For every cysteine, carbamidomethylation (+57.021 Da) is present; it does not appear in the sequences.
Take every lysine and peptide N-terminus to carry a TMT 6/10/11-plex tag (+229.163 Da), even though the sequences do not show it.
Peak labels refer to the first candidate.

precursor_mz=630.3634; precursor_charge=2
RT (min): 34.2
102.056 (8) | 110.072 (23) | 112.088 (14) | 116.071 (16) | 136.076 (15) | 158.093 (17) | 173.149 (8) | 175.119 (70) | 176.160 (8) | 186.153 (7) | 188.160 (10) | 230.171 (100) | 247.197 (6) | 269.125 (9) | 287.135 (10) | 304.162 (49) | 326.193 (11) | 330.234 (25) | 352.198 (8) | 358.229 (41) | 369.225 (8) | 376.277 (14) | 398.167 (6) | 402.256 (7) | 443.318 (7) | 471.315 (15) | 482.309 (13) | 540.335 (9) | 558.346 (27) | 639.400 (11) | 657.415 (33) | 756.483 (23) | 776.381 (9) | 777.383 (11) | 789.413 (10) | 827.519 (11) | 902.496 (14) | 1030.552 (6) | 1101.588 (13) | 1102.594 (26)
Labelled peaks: imm E at 102.056, imm R-17 at 112.088, y1-17 at 158.093, y1 at 175.119, intact tag at 230.171, y2-17 at 287.135, y2 at 304.162, a1 at 330.234, b1 at 358.229, a2 at 443.318, b2 at 471.315, b3-18 at 540.335, b3 at 558.346, b4-18 at 639.400, b4 at 657.415, b5 at 756.483, y7 at 789.413, b6 at 827.519, y8 at 902.496
Hits:
#1 QISVVAEER (prob. 99%)
Mods: only the fixed ones
Precursor mass error: +3.0 ppm
Bond coverage: 8 of 8
Taxon: Mus musculus
Stretches of unproven order: none

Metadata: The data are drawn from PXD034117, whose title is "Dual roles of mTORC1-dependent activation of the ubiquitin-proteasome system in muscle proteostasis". The sample derives from Mus musculus. Conditions of this sample: material: skeletal muscle. Digest: trypsin. Measured on Q Exactive HF.